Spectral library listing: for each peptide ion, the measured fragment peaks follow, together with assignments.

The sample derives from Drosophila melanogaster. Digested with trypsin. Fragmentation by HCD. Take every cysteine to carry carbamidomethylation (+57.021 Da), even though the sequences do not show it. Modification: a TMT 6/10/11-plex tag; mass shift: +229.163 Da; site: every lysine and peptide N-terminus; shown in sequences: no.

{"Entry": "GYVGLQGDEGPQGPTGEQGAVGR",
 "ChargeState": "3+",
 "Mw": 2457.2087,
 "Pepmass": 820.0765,
 "ions": [[115.087, 28], [155.082, 18, "int(GP)"], [171.113, 11, "int(GL)"], [172.108, 11], [175.119, 21, "y1"], [186.088, 7, "int(QG)"], [187.072, 7, "int(EG)"], [226.119, 27, "int(PQ)"], [230.170, 19, "tag ion"], [232.141, 34, "y2"], [283.140, 19, "int(GPQ)"], [287.192, 9, "b1"], [331.209, 15, "y3"], [422.261, 14, "a2"], [450.256, 38, "b2"], [459.268, 22, "y5"], [521.330, 12, "a3"], [549.324, 38, "b3"], [587.328, 26, "y6"], [606.346, 87, "b4"], [691.435, 33, "a5"], [716.370, 11, "y7"], [719.430, 56, "b5"], [736.456, 9], [773.391, 39, "y8"], [786.894, 11], [787.896, 16], [847.489, 40, "b6"], [874.439, 20, "y9"], [904.510, 11, "b7"], [971.492, 73, "y10"], [1019.537, 51, "b8"], [1028.514, 100, "y11"], [1120.588, 9, "a9"], [1139.546, 21, "y12-17"], [1148.581, 27, "b9"], [1156.570, 9, "y12"], [1205.602, 27, "b10"], [1253.626, 17, "y13"], [1310.648, 11, "y14"]]}
Reliability: 0.99